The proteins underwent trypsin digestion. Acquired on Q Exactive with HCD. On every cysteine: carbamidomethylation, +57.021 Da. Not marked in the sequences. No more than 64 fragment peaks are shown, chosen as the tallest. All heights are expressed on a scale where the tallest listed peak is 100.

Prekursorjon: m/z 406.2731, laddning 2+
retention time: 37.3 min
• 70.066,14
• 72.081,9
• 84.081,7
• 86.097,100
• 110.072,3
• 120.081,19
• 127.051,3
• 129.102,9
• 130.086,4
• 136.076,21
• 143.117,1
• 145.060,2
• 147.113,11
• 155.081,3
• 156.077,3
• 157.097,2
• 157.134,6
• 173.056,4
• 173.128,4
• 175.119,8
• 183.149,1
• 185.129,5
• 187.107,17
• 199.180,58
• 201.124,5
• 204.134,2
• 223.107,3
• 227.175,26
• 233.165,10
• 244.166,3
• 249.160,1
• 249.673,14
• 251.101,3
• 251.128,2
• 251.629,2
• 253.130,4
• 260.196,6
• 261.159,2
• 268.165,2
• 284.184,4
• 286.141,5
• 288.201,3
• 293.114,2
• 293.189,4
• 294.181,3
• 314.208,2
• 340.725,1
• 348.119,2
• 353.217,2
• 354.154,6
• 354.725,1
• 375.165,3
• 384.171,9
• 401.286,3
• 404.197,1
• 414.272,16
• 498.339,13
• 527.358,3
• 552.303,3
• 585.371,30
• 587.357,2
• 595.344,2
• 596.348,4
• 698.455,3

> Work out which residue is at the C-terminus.
R, that is, arginine.

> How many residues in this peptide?
Peptide length = 7 residues.

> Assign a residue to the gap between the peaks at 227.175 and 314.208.
A difference of 87.033 is observed; it matches serine (S), residue mass 87.032.

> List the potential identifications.
LLSPILR, almost certain

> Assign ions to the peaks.
70.066 -> imm(P); 86.097 -> imm(L/I); 173.128 -> int(LS-CO); 175.119 -> y1; 199.180 -> a2; 201.124 -> int(LS); 227.175 -> b2; 249.673 -> y4^2; 284.184 -> y5-H2O^2; 288.201 -> y2; 293.189 -> y5^2; 314.208 -> b3; 340.725 -> y6-H2O^2; 401.286 -> y3; 498.339 -> y4; 585.371 -> y5; 698.455 -> y6